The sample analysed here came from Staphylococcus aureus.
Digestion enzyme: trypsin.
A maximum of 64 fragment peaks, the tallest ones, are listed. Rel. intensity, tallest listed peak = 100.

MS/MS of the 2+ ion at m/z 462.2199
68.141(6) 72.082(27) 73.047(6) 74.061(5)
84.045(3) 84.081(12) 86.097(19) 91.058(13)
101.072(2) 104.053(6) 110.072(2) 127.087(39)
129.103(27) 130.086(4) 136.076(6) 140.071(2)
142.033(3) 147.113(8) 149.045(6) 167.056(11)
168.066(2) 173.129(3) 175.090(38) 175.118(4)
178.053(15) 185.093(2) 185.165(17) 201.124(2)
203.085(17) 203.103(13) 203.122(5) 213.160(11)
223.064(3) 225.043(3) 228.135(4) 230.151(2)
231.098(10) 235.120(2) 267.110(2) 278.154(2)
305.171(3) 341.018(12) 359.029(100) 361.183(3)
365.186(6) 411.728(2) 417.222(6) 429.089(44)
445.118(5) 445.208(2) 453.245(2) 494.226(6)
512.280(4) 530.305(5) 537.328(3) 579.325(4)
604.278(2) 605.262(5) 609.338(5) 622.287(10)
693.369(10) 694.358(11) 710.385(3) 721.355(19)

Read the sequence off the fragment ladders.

Precursor (2+) at m/z 462.2199: neutral mass 922.425 Da.

y series, C-terminal end first, starting from the mass of water plus a proton (19.018):
y1 147.113: +128.095 = K
y2 278.154: +131.041 = M
y3 365.186: +87.032 = S
y4 494.226: +129.040 = E
y5 622.287: +128.061 = Q
y6 721.355: +99.068 = V
From the end of the y ladder to the whole peptide (MH+): 202.08 = possibly A + M, or D + S, or T + T (order not shown)

These singly charged ions give only part of the sequence: <gap 202.08>VQESMK.

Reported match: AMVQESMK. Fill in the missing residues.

- AM: calculated 202.078, observed 202.08
The whole peptide comes to 922.425 Da, against 922.425 measured.

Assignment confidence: almost certain, 99%
Assignments: 175.090 a2 | 129.103 y1-H2O | 72.082 imm V | 721.355 y6 | 203.085 b2 | 84.081 imm K-NH3 | 622.287 y5 | 147.113 y1 | 494.226 y4 | 104.053 imm M | 365.186 y3 | 605.262 y5-NH3 | 130.086 y1-NH3 | 84.045 imm E-H2O | 361.183 y6++ | 101.072 imm Q | 604.278 y5-H2O | 278.154 y2